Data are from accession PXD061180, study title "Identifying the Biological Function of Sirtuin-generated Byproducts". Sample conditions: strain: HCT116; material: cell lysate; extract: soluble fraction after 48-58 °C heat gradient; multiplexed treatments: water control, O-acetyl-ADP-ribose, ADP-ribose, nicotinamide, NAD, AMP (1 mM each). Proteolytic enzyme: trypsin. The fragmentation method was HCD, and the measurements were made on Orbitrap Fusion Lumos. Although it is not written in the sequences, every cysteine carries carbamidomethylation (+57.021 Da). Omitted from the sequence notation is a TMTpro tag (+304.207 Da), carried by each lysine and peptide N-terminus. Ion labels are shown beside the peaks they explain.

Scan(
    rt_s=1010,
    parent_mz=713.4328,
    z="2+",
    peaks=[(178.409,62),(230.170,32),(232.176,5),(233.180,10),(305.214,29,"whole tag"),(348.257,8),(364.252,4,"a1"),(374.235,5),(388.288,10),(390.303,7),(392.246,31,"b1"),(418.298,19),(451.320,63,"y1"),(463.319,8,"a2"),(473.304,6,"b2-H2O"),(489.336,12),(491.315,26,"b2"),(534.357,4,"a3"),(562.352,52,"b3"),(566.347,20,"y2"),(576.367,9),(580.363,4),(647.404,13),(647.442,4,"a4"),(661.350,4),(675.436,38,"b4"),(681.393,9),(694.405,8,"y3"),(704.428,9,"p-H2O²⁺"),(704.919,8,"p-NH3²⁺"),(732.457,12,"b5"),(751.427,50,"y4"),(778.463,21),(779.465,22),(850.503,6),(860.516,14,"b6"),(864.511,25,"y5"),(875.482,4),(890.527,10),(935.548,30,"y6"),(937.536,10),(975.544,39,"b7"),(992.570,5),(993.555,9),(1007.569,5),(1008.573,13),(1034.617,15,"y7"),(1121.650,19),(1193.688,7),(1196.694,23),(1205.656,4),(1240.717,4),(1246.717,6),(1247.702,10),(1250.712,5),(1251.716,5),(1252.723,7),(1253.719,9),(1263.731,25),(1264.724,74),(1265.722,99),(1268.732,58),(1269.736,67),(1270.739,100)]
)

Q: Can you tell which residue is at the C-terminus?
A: The residue is lysine (K).

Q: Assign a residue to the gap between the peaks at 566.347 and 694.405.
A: The distance between the peaks is 128.058, which fits the residue mass of glutamine (Q), 128.059.

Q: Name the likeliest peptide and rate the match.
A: SVALGQDK
Assignment confidence: 0.99

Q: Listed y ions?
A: y1, y2, y3, y4, y5, y6 and y7.

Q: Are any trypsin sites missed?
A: No missed cleavages.

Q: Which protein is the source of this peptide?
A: Centrosomal protein of 97 kDa (CEP97, Q8IW35), residues 545 to 552.

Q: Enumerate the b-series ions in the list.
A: b1, b2, b3, b4, b5, b6 and b7.